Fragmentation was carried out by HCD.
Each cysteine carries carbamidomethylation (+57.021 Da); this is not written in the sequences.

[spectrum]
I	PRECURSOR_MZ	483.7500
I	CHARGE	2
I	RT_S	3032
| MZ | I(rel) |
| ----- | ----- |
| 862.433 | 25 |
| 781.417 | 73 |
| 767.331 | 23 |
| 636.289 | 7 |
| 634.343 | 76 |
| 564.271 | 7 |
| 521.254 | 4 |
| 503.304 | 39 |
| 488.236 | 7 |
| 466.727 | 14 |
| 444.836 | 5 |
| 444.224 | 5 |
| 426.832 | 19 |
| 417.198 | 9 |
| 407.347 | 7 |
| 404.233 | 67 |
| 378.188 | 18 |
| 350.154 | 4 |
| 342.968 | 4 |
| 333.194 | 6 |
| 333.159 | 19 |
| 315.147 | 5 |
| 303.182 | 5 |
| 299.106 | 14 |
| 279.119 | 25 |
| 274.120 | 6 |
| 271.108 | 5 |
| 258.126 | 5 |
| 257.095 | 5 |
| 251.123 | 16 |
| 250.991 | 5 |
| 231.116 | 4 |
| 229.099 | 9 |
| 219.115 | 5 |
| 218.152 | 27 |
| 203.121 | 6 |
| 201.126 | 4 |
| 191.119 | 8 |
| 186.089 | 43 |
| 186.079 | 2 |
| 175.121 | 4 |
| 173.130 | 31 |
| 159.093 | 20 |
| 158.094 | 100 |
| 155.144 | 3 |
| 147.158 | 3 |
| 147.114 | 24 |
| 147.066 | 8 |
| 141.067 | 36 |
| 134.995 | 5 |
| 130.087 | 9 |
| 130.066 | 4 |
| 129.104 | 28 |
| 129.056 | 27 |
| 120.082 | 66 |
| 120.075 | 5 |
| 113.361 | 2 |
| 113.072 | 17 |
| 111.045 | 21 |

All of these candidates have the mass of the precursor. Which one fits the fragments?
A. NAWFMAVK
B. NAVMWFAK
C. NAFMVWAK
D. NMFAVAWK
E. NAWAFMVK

C, peptide NAFMVWAK.

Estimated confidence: 99%
Matched peaks: 158.09 = a2+, 634.34 = y5+, 781.42 = y6+, 404.23 = y3+, 120.08 = imm F, 186.09 = b2+, 503.30 = y4+, 129.10 = y1-H2O+, 218.15 = y2+, 279.12 = int FM, 147.11 = y1+, 159.09 = imm W, 333.16 = b3+, 378.19 = int FMV, 251.12 = int FM-CO, 417.20 = int MVW, 130.09 = y1-NH3+, 191.12 = int AF-CO, 488.24 = int MVWA, 564.27 = int FMVW, 258.13 = int WA, 219.12 = int AF, 315.15 = b3-H2O+, 201.13 = y2-NH3+, 350.15 = int AFM